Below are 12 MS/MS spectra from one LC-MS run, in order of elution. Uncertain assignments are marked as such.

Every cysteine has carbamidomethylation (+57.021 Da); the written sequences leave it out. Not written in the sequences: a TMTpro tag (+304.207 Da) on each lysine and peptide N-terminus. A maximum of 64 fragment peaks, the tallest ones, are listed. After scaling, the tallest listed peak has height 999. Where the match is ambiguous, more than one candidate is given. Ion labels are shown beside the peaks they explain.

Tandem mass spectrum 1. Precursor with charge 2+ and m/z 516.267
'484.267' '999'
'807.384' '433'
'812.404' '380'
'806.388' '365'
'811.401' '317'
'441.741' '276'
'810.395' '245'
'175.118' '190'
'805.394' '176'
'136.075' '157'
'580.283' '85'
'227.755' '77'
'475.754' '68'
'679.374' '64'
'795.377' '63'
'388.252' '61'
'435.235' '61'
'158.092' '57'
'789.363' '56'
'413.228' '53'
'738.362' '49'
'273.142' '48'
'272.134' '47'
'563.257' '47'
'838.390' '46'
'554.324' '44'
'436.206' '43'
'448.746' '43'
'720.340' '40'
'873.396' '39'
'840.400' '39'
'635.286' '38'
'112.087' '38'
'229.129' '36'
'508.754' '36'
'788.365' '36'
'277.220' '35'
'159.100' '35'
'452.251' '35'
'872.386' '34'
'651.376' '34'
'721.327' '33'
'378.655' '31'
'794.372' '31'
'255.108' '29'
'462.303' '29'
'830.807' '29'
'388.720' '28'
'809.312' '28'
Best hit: none found
Observed mass: 1030.519 Da

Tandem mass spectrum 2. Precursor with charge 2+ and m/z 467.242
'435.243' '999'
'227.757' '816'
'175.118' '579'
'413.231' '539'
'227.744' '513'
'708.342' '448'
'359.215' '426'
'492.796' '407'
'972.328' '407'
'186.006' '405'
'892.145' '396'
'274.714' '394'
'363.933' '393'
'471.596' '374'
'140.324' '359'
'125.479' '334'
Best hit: unassigned
Observed mass: 932.469 Da

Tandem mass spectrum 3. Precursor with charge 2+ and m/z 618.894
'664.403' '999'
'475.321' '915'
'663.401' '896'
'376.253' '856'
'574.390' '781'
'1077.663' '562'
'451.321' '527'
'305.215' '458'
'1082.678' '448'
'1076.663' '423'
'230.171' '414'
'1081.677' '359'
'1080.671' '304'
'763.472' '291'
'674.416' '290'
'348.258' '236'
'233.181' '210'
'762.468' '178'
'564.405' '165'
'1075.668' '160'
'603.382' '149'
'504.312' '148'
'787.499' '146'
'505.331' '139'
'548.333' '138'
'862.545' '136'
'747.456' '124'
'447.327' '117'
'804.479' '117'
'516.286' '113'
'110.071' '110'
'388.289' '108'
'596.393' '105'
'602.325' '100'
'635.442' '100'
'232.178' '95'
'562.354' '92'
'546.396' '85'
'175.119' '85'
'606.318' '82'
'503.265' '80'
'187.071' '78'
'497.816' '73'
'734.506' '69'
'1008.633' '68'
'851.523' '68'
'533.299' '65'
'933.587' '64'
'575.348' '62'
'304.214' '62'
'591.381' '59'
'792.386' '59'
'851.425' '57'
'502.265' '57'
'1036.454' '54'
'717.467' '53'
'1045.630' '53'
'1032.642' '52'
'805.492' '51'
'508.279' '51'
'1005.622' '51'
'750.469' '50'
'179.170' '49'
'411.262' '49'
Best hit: unknown
Observed mass: 1235.773 Da

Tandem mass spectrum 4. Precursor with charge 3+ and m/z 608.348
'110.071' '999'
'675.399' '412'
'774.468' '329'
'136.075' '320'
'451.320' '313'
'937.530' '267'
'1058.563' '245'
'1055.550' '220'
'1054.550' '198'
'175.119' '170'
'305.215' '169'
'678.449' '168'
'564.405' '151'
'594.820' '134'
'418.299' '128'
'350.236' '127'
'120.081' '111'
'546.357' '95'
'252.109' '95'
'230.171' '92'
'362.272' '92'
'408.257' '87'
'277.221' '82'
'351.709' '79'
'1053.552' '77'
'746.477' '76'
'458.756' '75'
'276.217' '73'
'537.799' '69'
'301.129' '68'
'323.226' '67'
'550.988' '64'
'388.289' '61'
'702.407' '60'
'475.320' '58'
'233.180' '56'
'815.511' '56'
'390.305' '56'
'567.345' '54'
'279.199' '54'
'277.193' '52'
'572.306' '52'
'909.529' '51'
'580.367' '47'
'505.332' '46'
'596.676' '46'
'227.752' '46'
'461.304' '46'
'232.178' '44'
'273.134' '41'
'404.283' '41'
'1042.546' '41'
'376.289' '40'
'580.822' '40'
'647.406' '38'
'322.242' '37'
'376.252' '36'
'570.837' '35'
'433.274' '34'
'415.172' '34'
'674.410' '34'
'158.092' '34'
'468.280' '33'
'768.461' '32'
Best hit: no confident match
Observed mass: 1822.022 Da

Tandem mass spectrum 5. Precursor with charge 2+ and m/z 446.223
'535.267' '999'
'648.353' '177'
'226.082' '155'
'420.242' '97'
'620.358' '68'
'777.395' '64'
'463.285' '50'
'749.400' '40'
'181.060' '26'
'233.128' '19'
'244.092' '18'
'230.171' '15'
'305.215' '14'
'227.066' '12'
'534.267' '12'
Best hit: unassigned
Observed mass: 890.431 Da

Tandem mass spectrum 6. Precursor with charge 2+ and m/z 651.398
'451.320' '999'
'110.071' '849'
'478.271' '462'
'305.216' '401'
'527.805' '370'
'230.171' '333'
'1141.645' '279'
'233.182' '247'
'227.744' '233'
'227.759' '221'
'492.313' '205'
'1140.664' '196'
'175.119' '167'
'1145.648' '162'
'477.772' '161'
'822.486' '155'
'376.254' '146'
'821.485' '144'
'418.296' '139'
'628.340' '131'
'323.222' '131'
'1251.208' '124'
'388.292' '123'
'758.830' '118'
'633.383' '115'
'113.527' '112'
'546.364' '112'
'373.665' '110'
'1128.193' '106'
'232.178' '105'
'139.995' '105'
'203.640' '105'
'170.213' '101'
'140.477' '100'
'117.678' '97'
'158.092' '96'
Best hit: none found
Observed mass: 1300.781 Da

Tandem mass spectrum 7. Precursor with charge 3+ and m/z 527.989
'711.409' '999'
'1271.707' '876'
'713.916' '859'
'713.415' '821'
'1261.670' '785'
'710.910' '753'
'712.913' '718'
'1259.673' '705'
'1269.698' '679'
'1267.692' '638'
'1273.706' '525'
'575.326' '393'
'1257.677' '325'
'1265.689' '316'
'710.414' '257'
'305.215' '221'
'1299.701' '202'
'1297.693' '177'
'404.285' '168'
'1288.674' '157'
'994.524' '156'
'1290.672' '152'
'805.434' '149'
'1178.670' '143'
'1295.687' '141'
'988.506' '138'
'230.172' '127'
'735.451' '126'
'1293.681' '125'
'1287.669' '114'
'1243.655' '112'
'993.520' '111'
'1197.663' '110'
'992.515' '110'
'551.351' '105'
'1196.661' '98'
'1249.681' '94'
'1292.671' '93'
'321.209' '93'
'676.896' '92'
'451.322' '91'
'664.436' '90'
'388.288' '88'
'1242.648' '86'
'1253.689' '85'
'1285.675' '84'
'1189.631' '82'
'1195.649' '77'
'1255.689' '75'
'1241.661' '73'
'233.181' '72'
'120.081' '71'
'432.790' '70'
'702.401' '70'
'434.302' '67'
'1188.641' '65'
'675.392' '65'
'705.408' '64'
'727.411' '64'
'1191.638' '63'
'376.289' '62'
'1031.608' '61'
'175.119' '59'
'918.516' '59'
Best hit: unassigned
Observed mass: 1580.945 Da

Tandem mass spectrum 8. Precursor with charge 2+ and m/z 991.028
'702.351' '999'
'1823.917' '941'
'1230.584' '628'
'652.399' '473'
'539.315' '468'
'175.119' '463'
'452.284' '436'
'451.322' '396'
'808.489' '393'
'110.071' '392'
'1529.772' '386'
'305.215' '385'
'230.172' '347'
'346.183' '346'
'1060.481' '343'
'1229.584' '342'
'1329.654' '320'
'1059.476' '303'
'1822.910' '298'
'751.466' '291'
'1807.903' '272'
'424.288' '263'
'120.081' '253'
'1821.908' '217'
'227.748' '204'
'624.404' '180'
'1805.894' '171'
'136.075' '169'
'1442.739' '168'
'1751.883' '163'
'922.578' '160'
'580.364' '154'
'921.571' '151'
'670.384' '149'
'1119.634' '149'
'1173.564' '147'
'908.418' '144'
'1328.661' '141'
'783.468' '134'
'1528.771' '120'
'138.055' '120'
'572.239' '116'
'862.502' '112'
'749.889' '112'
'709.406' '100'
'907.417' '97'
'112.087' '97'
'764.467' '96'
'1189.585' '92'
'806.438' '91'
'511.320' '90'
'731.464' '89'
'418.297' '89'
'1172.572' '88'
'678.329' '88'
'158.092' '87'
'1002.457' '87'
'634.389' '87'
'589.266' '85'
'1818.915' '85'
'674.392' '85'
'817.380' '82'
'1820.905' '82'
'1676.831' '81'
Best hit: unknown
Observed mass: 1980.041 Da

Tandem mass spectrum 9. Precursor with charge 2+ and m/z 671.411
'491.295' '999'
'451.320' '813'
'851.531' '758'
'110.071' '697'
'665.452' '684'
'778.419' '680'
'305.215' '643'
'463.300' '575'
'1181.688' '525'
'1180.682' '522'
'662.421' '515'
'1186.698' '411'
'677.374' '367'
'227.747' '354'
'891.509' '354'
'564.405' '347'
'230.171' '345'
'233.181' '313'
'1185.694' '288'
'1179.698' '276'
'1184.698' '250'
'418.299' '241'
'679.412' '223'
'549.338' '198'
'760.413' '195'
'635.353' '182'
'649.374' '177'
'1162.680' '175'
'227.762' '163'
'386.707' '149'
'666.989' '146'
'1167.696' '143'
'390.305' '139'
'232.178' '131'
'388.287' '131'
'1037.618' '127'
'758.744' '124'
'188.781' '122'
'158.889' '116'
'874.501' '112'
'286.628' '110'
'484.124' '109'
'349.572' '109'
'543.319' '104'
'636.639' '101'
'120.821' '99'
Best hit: none found
Observed mass: 1340.807 Da

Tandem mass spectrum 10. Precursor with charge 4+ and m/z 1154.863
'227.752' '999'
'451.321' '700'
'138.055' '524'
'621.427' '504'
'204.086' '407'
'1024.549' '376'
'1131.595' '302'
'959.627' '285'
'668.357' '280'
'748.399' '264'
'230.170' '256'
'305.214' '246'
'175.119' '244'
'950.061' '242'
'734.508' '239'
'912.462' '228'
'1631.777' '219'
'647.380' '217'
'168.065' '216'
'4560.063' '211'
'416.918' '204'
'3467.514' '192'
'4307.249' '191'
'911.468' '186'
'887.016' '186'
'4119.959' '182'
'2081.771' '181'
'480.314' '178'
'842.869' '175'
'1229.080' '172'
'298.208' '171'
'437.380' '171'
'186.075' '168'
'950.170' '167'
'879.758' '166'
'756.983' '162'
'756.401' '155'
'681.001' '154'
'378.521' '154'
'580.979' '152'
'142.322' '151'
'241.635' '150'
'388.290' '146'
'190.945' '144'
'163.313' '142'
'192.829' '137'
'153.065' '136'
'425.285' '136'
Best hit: no reliable match
Observed mass: 4615.423 Da

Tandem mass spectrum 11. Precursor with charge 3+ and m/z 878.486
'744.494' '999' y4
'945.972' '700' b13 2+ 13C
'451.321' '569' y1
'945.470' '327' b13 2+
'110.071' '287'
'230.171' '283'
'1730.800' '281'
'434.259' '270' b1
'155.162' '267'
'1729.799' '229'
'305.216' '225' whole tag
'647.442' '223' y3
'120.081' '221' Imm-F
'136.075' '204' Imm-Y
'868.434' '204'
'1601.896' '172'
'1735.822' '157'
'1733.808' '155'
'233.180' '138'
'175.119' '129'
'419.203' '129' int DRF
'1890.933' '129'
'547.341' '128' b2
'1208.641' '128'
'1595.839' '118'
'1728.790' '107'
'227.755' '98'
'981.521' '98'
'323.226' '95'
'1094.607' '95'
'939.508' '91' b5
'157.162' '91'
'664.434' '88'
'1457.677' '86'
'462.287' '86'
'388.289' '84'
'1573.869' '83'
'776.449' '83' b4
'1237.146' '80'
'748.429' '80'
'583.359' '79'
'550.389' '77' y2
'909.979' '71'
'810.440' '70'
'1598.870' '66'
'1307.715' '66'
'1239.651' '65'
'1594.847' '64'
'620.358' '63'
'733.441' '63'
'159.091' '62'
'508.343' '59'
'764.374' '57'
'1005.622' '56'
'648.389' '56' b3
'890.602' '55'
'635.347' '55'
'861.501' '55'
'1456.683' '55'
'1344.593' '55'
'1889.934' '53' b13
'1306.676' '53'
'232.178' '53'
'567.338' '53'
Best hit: ELTQYFGVNDRFDPPVK - high
Bond coverage: 9 of 16; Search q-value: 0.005; Observed mass: 2632.436 Da

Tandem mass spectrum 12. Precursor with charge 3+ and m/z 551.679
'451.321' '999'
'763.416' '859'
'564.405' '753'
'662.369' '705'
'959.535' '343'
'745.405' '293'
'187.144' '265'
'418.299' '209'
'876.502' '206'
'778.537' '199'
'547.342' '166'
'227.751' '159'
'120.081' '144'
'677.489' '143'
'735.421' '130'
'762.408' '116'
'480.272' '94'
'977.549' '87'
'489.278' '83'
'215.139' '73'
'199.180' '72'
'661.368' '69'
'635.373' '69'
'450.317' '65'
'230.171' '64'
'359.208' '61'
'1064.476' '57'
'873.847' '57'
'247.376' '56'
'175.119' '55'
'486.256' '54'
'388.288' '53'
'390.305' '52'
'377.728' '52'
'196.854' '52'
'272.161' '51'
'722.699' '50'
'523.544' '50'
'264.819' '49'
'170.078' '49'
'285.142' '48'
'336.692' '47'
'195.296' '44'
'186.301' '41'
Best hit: unassigned
Observed mass: 1652.015 Da

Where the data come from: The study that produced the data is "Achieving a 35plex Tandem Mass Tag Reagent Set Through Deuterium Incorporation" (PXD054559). Sample: Homo sapiens. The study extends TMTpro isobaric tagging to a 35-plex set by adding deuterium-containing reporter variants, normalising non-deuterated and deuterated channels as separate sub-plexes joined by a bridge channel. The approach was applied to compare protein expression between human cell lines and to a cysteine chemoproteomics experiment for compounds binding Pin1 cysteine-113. The sample: material: cells. enzyme=trypsin. Which fragmentation method? HCD.